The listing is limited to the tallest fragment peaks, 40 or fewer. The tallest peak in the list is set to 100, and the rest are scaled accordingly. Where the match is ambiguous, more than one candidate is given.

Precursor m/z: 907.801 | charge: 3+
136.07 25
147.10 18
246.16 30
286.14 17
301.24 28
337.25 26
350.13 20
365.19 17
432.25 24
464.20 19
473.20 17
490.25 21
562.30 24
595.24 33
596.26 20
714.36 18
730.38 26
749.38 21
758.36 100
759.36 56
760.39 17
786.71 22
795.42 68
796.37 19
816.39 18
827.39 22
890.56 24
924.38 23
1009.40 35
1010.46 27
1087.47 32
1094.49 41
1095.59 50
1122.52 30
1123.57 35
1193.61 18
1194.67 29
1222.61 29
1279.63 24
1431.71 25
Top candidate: GIYRPGNPPGIVGLDQYESLYADVK, 0.99
Modified residues: none | Molecular formula: C124H189N31O38 | Explained intensity: 62% | Bonds covered: 12 of 24 | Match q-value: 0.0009 | Taxon: Trichodesmium erythraeum | Termini: one end was not made by the enzyme
Peak annotations:
m/z 758.36: b7
m/z 795.42: y7
m/z 759.36: b7 isotope
m/z 1009.40: b10
m/z 595.24: y5
m/z 1087.47: y9
m/z 246.16: y2
m/z 1122.52: b11
m/z 1194.67: y22++
m/z 1010.46: b10 isotope
m/z 730.38: a7
m/z 136.07: imm. Y
m/z 890.56: b17-H2O++
m/z 562.30: b11++
m/z 1279.63: b24-NH3++ or b24-H2O++
m/z 432.25: y4
m/z 924.38: y8
m/z 827.39: a8
m/z 490.25: b4
m/z 796.37: y7 isotope
m/z 147.10: y1
m/z 473.20: b4-NH3

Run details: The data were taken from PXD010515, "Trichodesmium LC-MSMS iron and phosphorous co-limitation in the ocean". The analysed material came from Trichodesmium erythraeum IMS101. Sample details: strain: IMS101. Cleaved with trypsin. Mass spectrometer: Orbitrap Fusion. Fragment tolerance: 0.5 m/z.